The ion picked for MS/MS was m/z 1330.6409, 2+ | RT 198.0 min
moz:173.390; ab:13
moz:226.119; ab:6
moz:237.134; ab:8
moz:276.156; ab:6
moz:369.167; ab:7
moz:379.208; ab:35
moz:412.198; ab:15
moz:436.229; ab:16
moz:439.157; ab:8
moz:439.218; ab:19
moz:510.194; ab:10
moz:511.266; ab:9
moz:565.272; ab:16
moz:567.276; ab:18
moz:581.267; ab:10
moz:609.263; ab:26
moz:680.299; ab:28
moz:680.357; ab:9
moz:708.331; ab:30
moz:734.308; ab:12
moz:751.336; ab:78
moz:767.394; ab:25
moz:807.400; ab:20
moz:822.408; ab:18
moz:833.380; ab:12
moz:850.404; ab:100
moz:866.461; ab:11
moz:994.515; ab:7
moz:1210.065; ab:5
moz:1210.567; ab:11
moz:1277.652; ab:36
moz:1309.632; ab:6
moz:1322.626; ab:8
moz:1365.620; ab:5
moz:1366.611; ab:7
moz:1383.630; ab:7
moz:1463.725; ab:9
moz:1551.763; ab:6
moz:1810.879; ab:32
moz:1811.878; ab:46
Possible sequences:
  [Carbamyl]-VVHGEDAVPYSWPWQVSLQYEK | 90%
Modifications: carbamylation on the N-terminus | Explained intensity: 77% | Cleavages seen: 16 of 21 | Neutral mass: 2659.267 Da | Residues whose order the peaks leave open: V1-V2, P9-S11, P13-W14, E21-K22
What each peak is:
moz:173.390; ab:13; assignment:?
moz:226.119; ab:6; assignment:?
moz:237.134; ab:8; assignment:internal VH
moz:276.156; ab:6; assignment:y2
moz:369.167; ab:7; assignment:?
moz:379.208; ab:35; assignment:b3
moz:412.198; ab:15; assignment:internal PWQ
moz:436.229; ab:16; assignment:b4
moz:439.157; ab:8; assignment:internal HGED
moz:439.218; ab:19; assignment:y3
moz:510.194; ab:10; assignment:?
moz:511.266; ab:9; assignment:internal PWQV
moz:565.272; ab:16; assignment:b5
moz:567.276; ab:18; assignment:y4
moz:581.267; ab:10; assignment:?
moz:609.263; ab:26; assignment:?
moz:680.299; ab:28; assignment:b6
moz:680.357; ab:9; assignment:y5
moz:708.331; ab:30; assignment:?
moz:734.308; ab:12; assignment:?
moz:751.336; ab:78; assignment:b7
moz:767.394; ab:25; assignment:y6
moz:807.400; ab:20; assignment:?
moz:822.408; ab:18; assignment:a8
moz:833.380; ab:12; assignment:?
moz:850.404; ab:100; assignment:b8
moz:866.461; ab:11; assignment:y7
moz:994.515; ab:7; assignment:y8
moz:1210.065; ab:5; assignment:y20^2
moz:1210.567; ab:11; assignment:y20^2 13C
moz:1277.652; ab:36; assignment:y10
moz:1309.632; ab:6; assignment:?
moz:1322.626; ab:8; assignment:?
moz:1365.620; ab:5; assignment:b12-18
moz:1366.611; ab:7; assignment:?
moz:1383.630; ab:7; assignment:b12
moz:1463.725; ab:9; assignment:y11
moz:1551.763; ab:6; assignment:?
moz:1810.879; ab:32; assignment:y14
moz:1811.878; ab:46; assignment:y14 13C

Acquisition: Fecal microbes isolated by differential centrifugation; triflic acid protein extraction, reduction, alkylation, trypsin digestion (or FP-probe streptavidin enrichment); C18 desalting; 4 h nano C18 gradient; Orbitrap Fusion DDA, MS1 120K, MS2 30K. The protease here was trypsin. Note that the data were acquired on Orbitrap Fusion with HCD fragmentation.